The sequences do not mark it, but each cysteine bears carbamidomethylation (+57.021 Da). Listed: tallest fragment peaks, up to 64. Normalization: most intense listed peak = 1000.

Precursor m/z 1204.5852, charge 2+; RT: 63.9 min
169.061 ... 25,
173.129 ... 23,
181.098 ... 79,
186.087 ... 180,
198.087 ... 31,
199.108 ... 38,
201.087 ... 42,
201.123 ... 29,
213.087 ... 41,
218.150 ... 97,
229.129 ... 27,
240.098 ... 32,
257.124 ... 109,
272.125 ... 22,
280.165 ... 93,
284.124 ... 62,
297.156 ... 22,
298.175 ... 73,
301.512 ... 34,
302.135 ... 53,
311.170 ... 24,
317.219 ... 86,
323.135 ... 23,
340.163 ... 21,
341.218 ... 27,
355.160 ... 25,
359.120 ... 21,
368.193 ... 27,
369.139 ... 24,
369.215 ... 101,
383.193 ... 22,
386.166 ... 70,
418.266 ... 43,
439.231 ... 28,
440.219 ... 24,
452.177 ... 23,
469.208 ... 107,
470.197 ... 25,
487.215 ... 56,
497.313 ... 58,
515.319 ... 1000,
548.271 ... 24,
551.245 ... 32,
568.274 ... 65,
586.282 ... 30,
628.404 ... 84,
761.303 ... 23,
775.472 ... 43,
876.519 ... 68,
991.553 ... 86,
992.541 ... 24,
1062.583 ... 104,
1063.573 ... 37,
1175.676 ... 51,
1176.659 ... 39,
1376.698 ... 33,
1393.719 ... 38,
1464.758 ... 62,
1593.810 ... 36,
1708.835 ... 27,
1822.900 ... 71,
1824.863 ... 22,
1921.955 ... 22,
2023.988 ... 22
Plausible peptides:
#1 NAAETVNDEAW(diox)LADTFIPTVAK	0.90
Intensity explained: 81%; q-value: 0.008; Precursor neutral mass: 2407.156 Da; Order not fixed by the main ion series: N1-A2, E9-W11, A21-K22
Annotated peaks:
169.06	b2-17
181.10	PT-18 internal
186.09	b2
199.11	PT internal
201.09	AE internal
201.12	y2-17
218.15	y2
229.13	a3
240.10	b3-17
257.12	b3
272.13	AAE internal
280.17	PTV-18 internal
284.12	AET-18 internal
298.18	PTV internal
302.14	AET internal
317.22	y3
359.12	NDE internal
369.14	b4-17
369.22	PTVA internal
386.17	b4
418.27	y4
469.21	b5-18
487.22	b5
497.31	y5-18
515.32	y5
568.27	b6-18
586.28	b6
628.40	y6
775.47	y7
876.52	y8
991.55	y9
1062.58	y10
1175.68	y11
1376.70	y12-17
1593.81	y14
1708.84	y15
1822.90	y16
1921.96	y17

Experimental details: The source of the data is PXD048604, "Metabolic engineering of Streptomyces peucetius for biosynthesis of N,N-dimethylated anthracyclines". Source species: Streptomyces peucetius subsp. caesius. Digest: trypsin. Instrument: Q Exactive HF (fragmentation by HCD).